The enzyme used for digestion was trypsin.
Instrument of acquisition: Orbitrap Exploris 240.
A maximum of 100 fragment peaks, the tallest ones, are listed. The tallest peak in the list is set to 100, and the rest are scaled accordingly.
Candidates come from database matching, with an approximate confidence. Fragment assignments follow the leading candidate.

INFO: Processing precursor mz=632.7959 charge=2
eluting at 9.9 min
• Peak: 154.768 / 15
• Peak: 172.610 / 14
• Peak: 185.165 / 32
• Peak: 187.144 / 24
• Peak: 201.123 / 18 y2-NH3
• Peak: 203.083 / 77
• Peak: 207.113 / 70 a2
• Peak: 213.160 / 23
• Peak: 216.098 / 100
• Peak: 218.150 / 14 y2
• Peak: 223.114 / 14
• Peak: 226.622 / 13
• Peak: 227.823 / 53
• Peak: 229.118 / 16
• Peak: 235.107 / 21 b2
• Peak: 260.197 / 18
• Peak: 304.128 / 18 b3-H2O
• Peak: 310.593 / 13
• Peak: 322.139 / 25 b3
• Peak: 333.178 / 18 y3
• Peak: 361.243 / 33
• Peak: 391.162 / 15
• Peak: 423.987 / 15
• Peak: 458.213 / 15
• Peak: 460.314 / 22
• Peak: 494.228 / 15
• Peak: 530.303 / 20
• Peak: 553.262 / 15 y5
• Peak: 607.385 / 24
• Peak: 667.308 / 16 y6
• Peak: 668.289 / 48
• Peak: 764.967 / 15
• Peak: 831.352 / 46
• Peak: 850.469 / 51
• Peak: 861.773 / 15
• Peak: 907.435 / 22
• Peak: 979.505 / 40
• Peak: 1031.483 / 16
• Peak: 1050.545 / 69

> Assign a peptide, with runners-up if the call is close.
* AYSLYNGYDAK [0.99]

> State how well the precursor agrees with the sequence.
That is an error of +0.1 ppm, since the calculated m/z is 632.7959.

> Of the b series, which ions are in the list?
b2 and b3.